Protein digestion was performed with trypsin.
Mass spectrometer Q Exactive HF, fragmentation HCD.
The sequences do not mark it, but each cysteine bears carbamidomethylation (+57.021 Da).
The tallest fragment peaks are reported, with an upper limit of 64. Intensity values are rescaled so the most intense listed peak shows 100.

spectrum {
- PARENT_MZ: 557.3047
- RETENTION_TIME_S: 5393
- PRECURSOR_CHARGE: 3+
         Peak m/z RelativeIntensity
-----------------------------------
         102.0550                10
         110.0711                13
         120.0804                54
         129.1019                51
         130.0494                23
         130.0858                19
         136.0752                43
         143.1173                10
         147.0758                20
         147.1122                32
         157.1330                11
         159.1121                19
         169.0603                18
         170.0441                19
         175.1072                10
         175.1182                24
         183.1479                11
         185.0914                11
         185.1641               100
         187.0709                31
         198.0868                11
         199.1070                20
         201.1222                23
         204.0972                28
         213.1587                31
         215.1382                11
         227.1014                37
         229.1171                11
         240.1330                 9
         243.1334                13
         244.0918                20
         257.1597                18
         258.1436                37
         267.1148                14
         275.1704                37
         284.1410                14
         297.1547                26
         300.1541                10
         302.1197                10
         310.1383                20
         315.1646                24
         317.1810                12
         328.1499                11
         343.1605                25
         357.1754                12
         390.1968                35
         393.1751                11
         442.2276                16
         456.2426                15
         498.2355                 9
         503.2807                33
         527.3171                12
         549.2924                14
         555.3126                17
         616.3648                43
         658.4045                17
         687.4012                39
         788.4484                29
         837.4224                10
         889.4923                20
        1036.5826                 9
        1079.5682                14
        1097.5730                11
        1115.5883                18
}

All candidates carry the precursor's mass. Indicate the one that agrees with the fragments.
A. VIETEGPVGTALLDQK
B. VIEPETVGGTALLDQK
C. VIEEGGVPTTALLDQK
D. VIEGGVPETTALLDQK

(D)

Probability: 99%
Fragment ions:
102.0550 → immonium E
129.1019 → y1-H2O
130.0858 → y1-NH3
147.1122 → y1
185.1641 → a2
213.1587 → b2
244.0918 → int(EGG)
257.1597 → y2-H2O
258.1436 → y2-NH3
275.1704 → y2
300.1541 → int(IEG)
310.1383 → int(PET-H2O)
328.1499 → int(PET)
343.1605 → int(EGGV)
357.1754 → int(LDQ)
390.1968 → y3
456.2426 → b5
503.2807 → y4
527.3171 → a6
549.2924 → y10-H2O(2+)
555.3126 → b6
616.3648 → y5
687.4012 → y6
788.4484 → y7
889.4923 → y8
1097.5730 → y10-H2O
1115.5883 → y10